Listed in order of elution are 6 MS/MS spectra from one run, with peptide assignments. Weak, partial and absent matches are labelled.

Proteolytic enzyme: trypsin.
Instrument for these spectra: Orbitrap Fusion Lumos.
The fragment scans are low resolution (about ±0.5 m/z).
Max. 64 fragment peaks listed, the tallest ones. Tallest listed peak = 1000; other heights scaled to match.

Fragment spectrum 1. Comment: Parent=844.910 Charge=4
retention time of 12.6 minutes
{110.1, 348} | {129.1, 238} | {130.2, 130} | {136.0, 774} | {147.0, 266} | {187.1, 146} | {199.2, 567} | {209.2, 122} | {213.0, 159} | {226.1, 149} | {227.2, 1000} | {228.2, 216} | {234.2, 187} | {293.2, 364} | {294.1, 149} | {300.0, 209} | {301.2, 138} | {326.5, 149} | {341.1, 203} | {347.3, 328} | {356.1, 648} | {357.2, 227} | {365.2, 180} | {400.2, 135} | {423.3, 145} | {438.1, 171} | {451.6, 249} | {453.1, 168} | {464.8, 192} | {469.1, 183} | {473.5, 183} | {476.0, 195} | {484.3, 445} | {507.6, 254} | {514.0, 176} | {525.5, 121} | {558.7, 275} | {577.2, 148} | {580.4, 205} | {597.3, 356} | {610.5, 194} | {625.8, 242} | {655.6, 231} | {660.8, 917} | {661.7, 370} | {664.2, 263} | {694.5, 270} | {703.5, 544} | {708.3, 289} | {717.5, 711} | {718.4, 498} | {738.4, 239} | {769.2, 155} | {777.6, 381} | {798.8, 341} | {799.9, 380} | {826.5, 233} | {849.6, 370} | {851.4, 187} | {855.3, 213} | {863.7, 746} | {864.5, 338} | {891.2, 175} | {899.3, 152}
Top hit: KM(ox)GEDMHTIGFGIYEVPEELSGQTNIHLSK (0.75); alternatively KMGEDM(ox)HTIGFGIYEVPEELSGQTNIHLSK (0.20)
Localization is not certain.
Measured neutral mass: 3375.611 Da
Assigned peaks (top candidate):
{110.1, 348} <imm H> | {129.1, 238} <y1-H2O> | {130.2, 130} <unknown> | {136.0, 774} <imm Y> | {147.0, 266} <y1> | {187.1, 146} <unknown> | {199.2, 567} <unknown> | {209.2, 122} <unknown> | {213.0, 159} <unknown> | {226.1, 149} <unknown> | {227.2, 1000} <unknown> | {228.2, 216} <unknown> | {234.2, 187} <y2> | {293.2, 364} <unknown> | {294.1, 149} <unknown> | {300.0, 209} <unknown> | {301.2, 138} <unknown> | {326.5, 149} <unknown> | {341.1, 203} <unknown> | {347.3, 328} <y3> | {356.1, 648} <unknown> | {357.2, 227} <unknown> | {365.2, 180} <unknown> | {400.2, 135} <unknown> | {423.3, 145} <b7++> | {438.1, 171} <unknown> | {451.6, 249} <unknown> | {453.1, 168} <unknown> | {464.8, 192} <unknown> | {469.1, 183} <unknown> | {473.5, 183} <unknown> | {476.0, 195} <unknown> | {484.3, 445} <y4> | {507.6, 254} <unknown> | {514.0, 176} <unknown> | {525.5, 121} <unknown> | {558.7, 275} <b10++> | {577.2, 148} <b5> | {580.4, 205} <y5-NH3> | {597.3, 356} <y5> | {610.5, 194} <unknown> | {625.8, 242} <unknown> | {655.6, 231} <unknown> | {660.8, 917} <b12++> | {661.7, 370} <unknown> | {664.2, 263} <unknown> | {694.5, 270} <y6-NH3> | {703.5, 544} <unknown> | {708.3, 289} <b6> | {717.5, 711} <b13++> | {718.4, 498} <unknown> | {738.4, 239} <unknown> | {769.2, 155} <unknown> | {777.6, 381} <unknown> | {798.8, 341} <b14++> | {799.9, 380} <unknown> | {826.5, 233} <y15++> | {849.6, 370} <unknown> | {851.4, 187} <unknown> | {855.3, 213} <unknown> | {863.7, 746} <b15++> | {864.5, 338} <unknown> | {891.2, 175} <y16++> | {899.3, 152} <unknown>

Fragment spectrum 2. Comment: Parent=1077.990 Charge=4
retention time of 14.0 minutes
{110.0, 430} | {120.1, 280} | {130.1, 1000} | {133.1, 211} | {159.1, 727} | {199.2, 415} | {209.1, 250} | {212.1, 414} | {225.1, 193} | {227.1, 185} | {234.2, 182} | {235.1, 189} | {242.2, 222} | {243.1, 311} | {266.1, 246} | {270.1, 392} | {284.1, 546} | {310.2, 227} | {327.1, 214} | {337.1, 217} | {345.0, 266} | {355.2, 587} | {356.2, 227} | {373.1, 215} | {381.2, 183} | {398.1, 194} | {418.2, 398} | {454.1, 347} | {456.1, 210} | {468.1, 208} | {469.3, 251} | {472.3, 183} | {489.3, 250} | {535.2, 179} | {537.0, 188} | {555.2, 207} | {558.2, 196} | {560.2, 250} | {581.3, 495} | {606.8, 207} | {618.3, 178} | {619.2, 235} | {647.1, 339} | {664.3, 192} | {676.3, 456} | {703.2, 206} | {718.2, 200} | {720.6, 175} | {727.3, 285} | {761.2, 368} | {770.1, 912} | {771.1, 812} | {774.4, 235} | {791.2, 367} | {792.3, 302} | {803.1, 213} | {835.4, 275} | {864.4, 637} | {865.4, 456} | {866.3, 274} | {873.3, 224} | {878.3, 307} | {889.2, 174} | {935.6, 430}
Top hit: ATDPSM(ox)SEQDWSAIQNFC(cam)EQVNTDPNGPTHAPWLLAHK (0.90)
Measured neutral mass: 4307.931 Da
Assigned peaks:
{110.0, 430} <imm H> | {120.1, 280} <imm F> | {130.1, 1000} <unknown> | {133.1, 211} <unknown> | {159.1, 727} <imm W> | {199.2, 415} <unknown> | {209.1, 250} <unknown> | {212.1, 414} <unknown> | {225.1, 193} <unknown> | {227.1, 185} <unknown> | {234.2, 182} <unknown> | {235.1, 189} <unknown> | {242.2, 222} <unknown> | {243.1, 311} <unknown> | {266.1, 246} <y2-H2O> | {270.1, 392} <b3-H2O> | {284.1, 546} <y2> | {310.2, 227} <unknown> | {327.1, 214} <unknown> | {337.1, 217} <unknown> | {345.0, 266} <unknown> | {355.2, 587} <y3> | {356.2, 227} <unknown> | {373.1, 215} <unknown> | {381.2, 183} <unknown> | {398.1, 194} <unknown> | {418.2, 398} <unknown> | {454.1, 347} <unknown> | {456.1, 210} <unknown> | {468.1, 208} <y4 or y8++> | {469.3, 251} <unknown> | {472.3, 183} <b5> | {489.3, 250} <unknown> | {535.2, 179} <unknown> | {537.0, 188} <unknown> | {555.2, 207} <unknown> | {558.2, 196} <unknown> | {560.2, 250} <unknown> | {581.3, 495} <y5> | {606.8, 207} <unknown> | {618.3, 178} <unknown> | {619.2, 235} <b6> | {647.1, 339} <unknown> | {664.3, 192} <y12++> | {676.3, 456} <unknown> | {703.2, 206} <unknown> | {718.2, 200} <unknown> | {720.6, 175} <unknown> | {727.3, 285} <unknown> | {761.2, 368} <unknown> | {770.1, 912} <unknown> | {771.1, 812} <unknown> | {774.4, 235} <unknown> | {791.2, 367} <unknown> | {792.3, 302} <unknown> | {803.1, 213} <unknown> | {835.4, 275} <unknown> | {864.4, 637} <y7> | {865.4, 456} <y7 isotope> | {866.3, 274} <unknown> | {873.3, 224} <unknown> | {878.3, 307} <unknown> | {889.2, 174} <unknown> | {935.6, 430} <y8>

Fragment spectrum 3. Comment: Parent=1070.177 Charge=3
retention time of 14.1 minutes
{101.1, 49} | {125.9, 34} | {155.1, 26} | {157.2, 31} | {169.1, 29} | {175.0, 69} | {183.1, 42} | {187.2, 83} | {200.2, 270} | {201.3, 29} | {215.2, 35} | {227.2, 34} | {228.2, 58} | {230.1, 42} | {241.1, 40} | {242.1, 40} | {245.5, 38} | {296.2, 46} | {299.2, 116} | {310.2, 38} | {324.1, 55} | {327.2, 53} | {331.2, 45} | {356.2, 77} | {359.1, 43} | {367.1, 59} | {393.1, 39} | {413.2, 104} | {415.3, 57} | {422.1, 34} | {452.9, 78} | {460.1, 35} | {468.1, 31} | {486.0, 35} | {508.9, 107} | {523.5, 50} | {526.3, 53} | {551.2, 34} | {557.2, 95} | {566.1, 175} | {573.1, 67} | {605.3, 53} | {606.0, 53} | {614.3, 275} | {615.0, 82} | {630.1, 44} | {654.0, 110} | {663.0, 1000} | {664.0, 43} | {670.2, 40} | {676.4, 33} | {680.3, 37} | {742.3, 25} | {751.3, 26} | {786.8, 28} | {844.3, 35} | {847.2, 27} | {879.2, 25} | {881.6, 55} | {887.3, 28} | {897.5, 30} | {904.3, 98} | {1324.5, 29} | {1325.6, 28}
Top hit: NLQGLLQM(ox)AITAGSEEPDPPPEPMSEERR (0.90)
Measured neutral mass: 3207.509 Da
Assigned peaks:
{101.1, 49} <unknown> | {125.9, 34} <unknown> | {155.1, 26} <unknown> | {157.2, 31} <unknown> | {169.1, 29} <unknown> | {175.0, 69} <y1> | {183.1, 42} <unknown> | {187.2, 83} <unknown> | {200.2, 270} <a2> | {201.3, 29} <unknown> | {215.2, 35} <unknown> | {227.2, 34} <unknown> | {228.2, 58} <b2> | {230.1, 42} <unknown> | {241.1, 40} <unknown> | {242.1, 40} <unknown> | {245.5, 38} <unknown> | {296.2, 46} <unknown> | {299.2, 116} <unknown> | {310.2, 38} <unknown> | {324.1, 55} <unknown> | {327.2, 53} <unknown> | {331.2, 45} <y2> | {356.2, 77} <b3> | {359.1, 43} <unknown> | {367.1, 59} <unknown> | {393.1, 39} <unknown> | {413.2, 104} <b4> | {415.3, 57} <unknown> | {422.1, 34} <unknown> | {452.9, 78} <unknown> | {460.1, 35} <y3> | {468.1, 31} <unknown> | {486.0, 35} <unknown> | {508.9, 107} <unknown> | {523.5, 50} <unknown> | {526.3, 53} <b5> | {551.2, 34} <unknown> | {557.2, 95} <unknown> | {566.1, 175} <y9++> | {573.1, 67} <unknown> | {605.3, 53} <unknown> | {606.0, 53} <unknown> | {614.3, 275} <y10++> | {615.0, 82} <unknown> | {630.1, 44} <unknown> | {654.0, 110} <y11-H2O++> | {663.0, 1000} <y11++> | {664.0, 43} <unknown> | {670.2, 40} <unknown> | {676.4, 33} <y5> | {680.3, 37} <unknown> | {742.3, 25} <unknown> | {751.3, 26} <unknown> | {786.8, 28} <unknown> | {844.3, 35} <unknown> | {847.2, 27} <unknown> | {879.2, 25} <unknown> | {881.6, 55} <unknown> | {887.3, 28} <unknown> | {897.5, 30} <unknown> | {904.3, 98} <y7> | {1324.5, 29} <y11> | {1325.6, 28} <y11 isotope>

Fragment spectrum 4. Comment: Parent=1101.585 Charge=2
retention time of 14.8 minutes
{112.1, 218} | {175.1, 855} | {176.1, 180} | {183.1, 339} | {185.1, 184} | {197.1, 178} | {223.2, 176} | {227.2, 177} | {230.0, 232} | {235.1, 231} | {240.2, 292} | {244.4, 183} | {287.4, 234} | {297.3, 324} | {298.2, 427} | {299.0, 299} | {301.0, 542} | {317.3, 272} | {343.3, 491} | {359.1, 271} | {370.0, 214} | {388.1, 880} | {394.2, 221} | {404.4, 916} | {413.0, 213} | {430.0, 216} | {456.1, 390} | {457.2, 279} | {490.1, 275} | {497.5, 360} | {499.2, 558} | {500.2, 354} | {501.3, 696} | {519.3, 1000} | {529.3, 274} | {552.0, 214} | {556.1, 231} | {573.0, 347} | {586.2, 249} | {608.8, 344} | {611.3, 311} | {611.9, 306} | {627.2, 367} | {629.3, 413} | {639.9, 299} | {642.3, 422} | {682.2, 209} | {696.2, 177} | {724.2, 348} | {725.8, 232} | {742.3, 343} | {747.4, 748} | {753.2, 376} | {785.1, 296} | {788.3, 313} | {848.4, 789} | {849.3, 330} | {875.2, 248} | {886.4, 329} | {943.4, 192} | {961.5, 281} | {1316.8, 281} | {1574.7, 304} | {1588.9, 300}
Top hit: LSDNAQSAVEILLTIDDTKR (0.99)
Measured neutral mass: 2201.155 Da
Assigned peaks:
{112.1, 218} <unknown> | {175.1, 855} <y1> | {176.1, 180} <unknown> | {183.1, 339} <b2-H2O> | {185.1, 184} <unknown> | {197.1, 178} <unknown> | {223.2, 176} <unknown> | {227.2, 177} <unknown> | {230.0, 232} <unknown> | {235.1, 231} <unknown> | {240.2, 292} <unknown> | {244.4, 183} <unknown> | {287.4, 234} <unknown> | {297.3, 324} <unknown> | {298.2, 427} <b3-H2O> | {299.0, 299} <unknown> | {301.0, 542} <unknown> | {317.3, 272} <unknown> | {343.3, 491} <unknown> | {359.1, 271} <unknown> | {370.0, 214} <unknown> | {388.1, 880} <unknown> | {394.2, 221} <unknown> | {404.4, 916} <y3> | {413.0, 213} <b4-NH3> | {430.0, 216} <unknown> | {456.1, 390} <unknown> | {457.2, 279} <unknown> | {490.1, 275} <unknown> | {497.5, 360} <unknown> | {499.2, 558} <unknown> | {500.2, 354} <unknown> | {501.3, 696} <b5> | {519.3, 1000} <y4> | {529.3, 274} <unknown> | {552.0, 214} <unknown> | {556.1, 231} <unknown> | {573.0, 347} <unknown> | {586.2, 249} <unknown> | {608.8, 344} <unknown> | {611.3, 311} <b6-H2O> | {611.9, 306} <unknown> | {627.2, 367} <unknown> | {629.3, 413} <b6> | {639.9, 299} <unknown> | {642.3, 422} <unknown> | {682.2, 209} <unknown> | {696.2, 177} <unknown> | {724.2, 348} <unknown> | {725.8, 232} <unknown> | {742.3, 343} <unknown> | {747.4, 748} <y6> | {753.2, 376} <unknown> | {785.1, 296} <unknown> | {788.3, 313} <unknown> | {848.4, 789} <y7> | {849.3, 330} <y7 isotope> | {875.2, 248} <unknown> | {886.4, 329} <b9> | {943.4, 192} <unknown> | {961.5, 281} <y8> | {1316.8, 281} <y11> | {1574.7, 304} <unknown> | {1588.9, 300} <unknown>

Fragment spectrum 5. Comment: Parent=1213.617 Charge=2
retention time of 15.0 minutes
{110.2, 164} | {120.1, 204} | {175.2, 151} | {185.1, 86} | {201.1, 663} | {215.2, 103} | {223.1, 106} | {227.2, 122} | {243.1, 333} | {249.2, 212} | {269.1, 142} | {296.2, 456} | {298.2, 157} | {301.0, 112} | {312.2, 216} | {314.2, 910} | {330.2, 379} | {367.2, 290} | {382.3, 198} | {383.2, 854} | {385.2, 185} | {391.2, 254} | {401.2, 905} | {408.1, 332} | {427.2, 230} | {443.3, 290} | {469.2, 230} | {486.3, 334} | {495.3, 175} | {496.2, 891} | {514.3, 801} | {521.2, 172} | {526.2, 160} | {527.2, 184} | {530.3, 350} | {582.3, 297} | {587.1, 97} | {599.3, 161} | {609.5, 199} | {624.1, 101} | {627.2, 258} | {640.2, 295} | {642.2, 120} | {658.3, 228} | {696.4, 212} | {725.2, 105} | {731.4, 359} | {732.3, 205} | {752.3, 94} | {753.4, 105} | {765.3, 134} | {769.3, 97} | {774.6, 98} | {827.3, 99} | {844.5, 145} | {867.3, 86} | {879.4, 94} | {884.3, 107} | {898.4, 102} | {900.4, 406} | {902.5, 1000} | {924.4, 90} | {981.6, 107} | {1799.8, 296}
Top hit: LSLEAIPDTVNLEEPFHITC(cam)K (0.90)
Measured neutral mass: 2425.219 Da
Assigned peaks:
{110.2, 164} <imm H> | {120.1, 204} <imm F> | {175.2, 151} <unknown> | {185.1, 86} <unknown> | {201.1, 663} <b2> | {215.2, 103} <unknown> | {223.1, 106} <unknown> | {227.2, 122} <unknown> | {243.1, 333} <unknown> | {249.2, 212} <unknown> | {269.1, 142} <unknown> | {296.2, 456} <b3-H2O> | {298.2, 157} <unknown> | {301.0, 112} <unknown> | {312.2, 216} <unknown> | {314.2, 910} <b3> | {330.2, 379} <unknown> | {367.2, 290} <unknown> | {382.3, 198} <unknown> | {383.2, 854} <unknown> | {385.2, 185} <unknown> | {391.2, 254} <y3-NH3> | {401.2, 905} <unknown> | {408.1, 332} <y3> | {427.2, 230} <unknown> | {443.3, 290} <b4> | {469.2, 230} <unknown> | {486.3, 334} <a5> | {495.3, 175} <unknown> | {496.2, 891} <b5-H2O> | {514.3, 801} <b5> | {521.2, 172} <y4> | {526.2, 160} <unknown> | {527.2, 184} <unknown> | {530.3, 350} <unknown> | {582.3, 297} <unknown> | {587.1, 97} <unknown> | {599.3, 161} <a6> | {609.5, 199} <unknown> | {624.1, 101} <unknown> | {627.2, 258} <b6> | {640.2, 295} <y5-H2O> | {642.2, 120} <unknown> | {658.3, 228} <y5> | {696.4, 212} <a7> | {725.2, 105} <unknown> | {731.4, 359} <unknown> | {732.3, 205} <unknown> | {752.3, 94} <unknown> | {753.4, 105} <unknown> | {765.3, 134} <unknown> | {769.3, 97} <unknown> | {774.6, 98} <unknown> | {827.3, 99} <unknown> | {844.5, 145} <unknown> | {867.3, 86} <unknown> | {879.4, 94} <unknown> | {884.3, 107} <unknown> | {898.4, 102} <unknown> | {900.4, 406} <y15++> | {902.5, 1000} <y7> | {924.4, 90} <unknown> | {981.6, 107} <unknown> | {1799.8, 296} <y15>

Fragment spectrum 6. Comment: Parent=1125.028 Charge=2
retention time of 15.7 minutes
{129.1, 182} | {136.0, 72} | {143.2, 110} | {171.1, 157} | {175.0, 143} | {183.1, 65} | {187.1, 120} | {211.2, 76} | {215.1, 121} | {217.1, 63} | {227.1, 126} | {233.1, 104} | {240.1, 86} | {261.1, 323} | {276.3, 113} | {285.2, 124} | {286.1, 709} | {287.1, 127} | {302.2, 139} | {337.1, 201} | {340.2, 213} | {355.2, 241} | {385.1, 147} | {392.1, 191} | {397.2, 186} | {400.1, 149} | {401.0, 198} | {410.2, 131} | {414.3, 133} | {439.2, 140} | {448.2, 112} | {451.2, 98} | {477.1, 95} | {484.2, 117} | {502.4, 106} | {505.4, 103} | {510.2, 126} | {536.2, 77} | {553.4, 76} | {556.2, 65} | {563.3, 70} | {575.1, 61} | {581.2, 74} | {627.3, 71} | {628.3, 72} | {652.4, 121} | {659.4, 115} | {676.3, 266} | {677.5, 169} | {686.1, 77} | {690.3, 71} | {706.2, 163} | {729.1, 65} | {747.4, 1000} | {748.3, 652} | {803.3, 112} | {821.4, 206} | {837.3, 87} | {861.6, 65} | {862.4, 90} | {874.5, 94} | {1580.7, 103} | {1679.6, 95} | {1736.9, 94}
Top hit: EDGVTPYMIFFKDGLEMEK (0.90)
Measured neutral mass: 2248.041 Da
Assigned peaks:
{129.1, 182} <y1-H2O> | {136.0, 72} <imm Y> | {143.2, 110} <unknown> | {171.1, 157} <unknown> | {175.0, 143} <unknown> | {183.1, 65} <unknown> | {187.1, 120} <unknown> | {211.2, 76} <unknown> | {215.1, 121} <unknown> | {217.1, 63} <a2> | {227.1, 126} <b2-H2O> | {233.1, 104} <unknown> | {240.1, 86} <unknown> | {261.1, 323} <unknown> | {276.3, 113} <y2> | {285.2, 124} <unknown> | {286.1, 709} <unknown> | {287.1, 127} <unknown> | {302.2, 139} <b3> | {337.1, 201} <unknown> | {340.2, 213} <unknown> | {355.2, 241} <unknown> | {385.1, 147} <unknown> | {392.1, 191} <unknown> | {397.2, 186} <unknown> | {400.1, 149} <unknown> | {401.0, 198} <b4> | {410.2, 131} <unknown> | {414.3, 133} <unknown> | {439.2, 140} <unknown> | {448.2, 112} <unknown> | {451.2, 98} <unknown> | {477.1, 95} <unknown> | {484.2, 117} <b5-H2O> | {502.4, 106} <b5> | {505.4, 103} <unknown> | {510.2, 126} <unknown> | {536.2, 77} <y4> | {553.4, 76} <unknown> | {556.2, 65} <unknown> | {563.3, 70} <unknown> | {575.1, 61} <unknown> | {581.2, 74} <b6-H2O> | {627.3, 71} <unknown> | {628.3, 72} <unknown> | {652.4, 121} <unknown> | {659.4, 115} <unknown> | {676.3, 266} <unknown> | {677.5, 169} <unknown> | {686.1, 77} <unknown> | {690.3, 71} <unknown> | {706.2, 163} <y6> | {729.1, 65} <unknown> | {747.4, 1000} <unknown> | {748.3, 652} <unknown> | {803.3, 112} <y7-H2O> | {821.4, 206} <y7> | {837.3, 87} <unknown> | {861.6, 65} <unknown> | {862.4, 90} <unknown> | {874.5, 94} <y14++> | {1580.7, 103} <unknown> | {1679.6, 95} <unknown> | {1736.9, 94} <unknown>